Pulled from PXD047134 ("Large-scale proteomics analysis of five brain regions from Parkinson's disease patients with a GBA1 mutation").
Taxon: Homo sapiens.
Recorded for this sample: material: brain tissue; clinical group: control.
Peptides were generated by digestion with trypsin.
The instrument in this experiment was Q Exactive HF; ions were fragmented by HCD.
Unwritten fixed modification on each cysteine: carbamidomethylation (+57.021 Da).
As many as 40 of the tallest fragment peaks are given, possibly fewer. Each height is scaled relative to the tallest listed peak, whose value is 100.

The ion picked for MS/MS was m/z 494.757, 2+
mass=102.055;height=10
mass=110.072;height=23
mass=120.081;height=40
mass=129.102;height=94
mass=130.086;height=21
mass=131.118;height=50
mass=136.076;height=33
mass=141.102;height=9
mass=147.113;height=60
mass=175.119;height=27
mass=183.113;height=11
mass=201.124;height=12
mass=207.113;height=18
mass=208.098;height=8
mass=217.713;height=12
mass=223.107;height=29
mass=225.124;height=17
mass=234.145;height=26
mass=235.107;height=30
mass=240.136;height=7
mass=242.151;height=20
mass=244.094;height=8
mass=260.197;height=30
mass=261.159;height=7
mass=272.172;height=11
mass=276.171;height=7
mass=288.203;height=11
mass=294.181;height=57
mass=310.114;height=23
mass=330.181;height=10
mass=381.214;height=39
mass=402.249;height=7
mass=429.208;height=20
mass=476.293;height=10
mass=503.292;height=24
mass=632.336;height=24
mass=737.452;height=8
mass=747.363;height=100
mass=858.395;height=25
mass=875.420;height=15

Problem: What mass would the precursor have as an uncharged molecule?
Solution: That works out to 987.499 Da: (m/z − 1.00728) × 2.

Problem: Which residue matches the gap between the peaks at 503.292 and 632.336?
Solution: Observed difference: 129.044. Matching residue: glutamate (E). Residue mass: 129.043.

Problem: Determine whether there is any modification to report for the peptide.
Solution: No.

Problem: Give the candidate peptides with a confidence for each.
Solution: LQDETNLR (prob. 0.99)

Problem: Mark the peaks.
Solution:
mz,ion
747.363,y_6
175.119,y_1
858.395,y_7-NH3
503.292,y_4
632.336,y_5
242.151,b_2
429.208,y_7-H2O²⁺
225.124,b_2-NH3
875.420,y_7
288.203,y_2
102.055,immonium E
402.249,y_3